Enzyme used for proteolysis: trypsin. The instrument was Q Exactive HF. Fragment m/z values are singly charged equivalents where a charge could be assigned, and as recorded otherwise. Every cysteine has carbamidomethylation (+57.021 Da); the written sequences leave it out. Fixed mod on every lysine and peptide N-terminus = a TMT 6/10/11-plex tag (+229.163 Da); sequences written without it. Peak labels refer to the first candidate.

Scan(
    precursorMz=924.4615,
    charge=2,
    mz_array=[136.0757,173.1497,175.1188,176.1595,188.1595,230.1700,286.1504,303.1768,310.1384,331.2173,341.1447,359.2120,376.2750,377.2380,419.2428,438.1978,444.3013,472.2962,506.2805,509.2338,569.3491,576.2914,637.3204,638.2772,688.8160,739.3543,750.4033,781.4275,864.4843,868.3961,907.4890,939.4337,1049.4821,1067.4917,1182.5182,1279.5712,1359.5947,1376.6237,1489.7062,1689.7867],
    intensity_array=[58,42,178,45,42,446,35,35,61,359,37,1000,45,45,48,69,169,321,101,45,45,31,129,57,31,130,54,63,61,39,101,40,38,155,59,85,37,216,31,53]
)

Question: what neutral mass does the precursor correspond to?
Take the m/z, subtract 1.00728, multiply what remains by 2, and you get 1846.908 Da.

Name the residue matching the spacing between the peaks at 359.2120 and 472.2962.
The spacing of 113.0842 matches leucine or isoleucine (L/I), whose residue mass is 113.0841.

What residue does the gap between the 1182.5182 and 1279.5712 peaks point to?
The step is 97.0530; proline (P) has residue mass 97.0528 and matches it.

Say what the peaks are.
{"359.2120": "b1", "230.1700": "cleaved tag", "331.2173": "a1", "472.2962": "b2", "1376.6237": "y11", "175.1188": "y1", "444.3013": "a2", "1067.4917": "y8", "739.3543": "y5", "1279.5712": "y10", "438.1978": "PPDQ internal", "781.4275": "b5", "310.1384": "PPD internal", "1182.5182": "y9", "136.0757": "imm(Y)", "638.2772": "PPDQAE internal", "509.2338": "PPDQA internal", "569.3491": "b3", "939.4337": "y7", "868.3961": "y6", "1049.4821": "y8-H2O", "1359.5947": "y11-NH3", "341.1447": "PDQ internal", "286.1504": "y2-NH3", "303.1768": "y2", "576.2914": "y4", "1489.7062": "y12", "688.8160": "y11++"}

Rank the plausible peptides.
ELPPDQAEYCIQR, almost certain

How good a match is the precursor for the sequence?
The expected m/z is 924.4616, making the error -0.1 ppm.

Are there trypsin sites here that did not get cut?
Count: 0.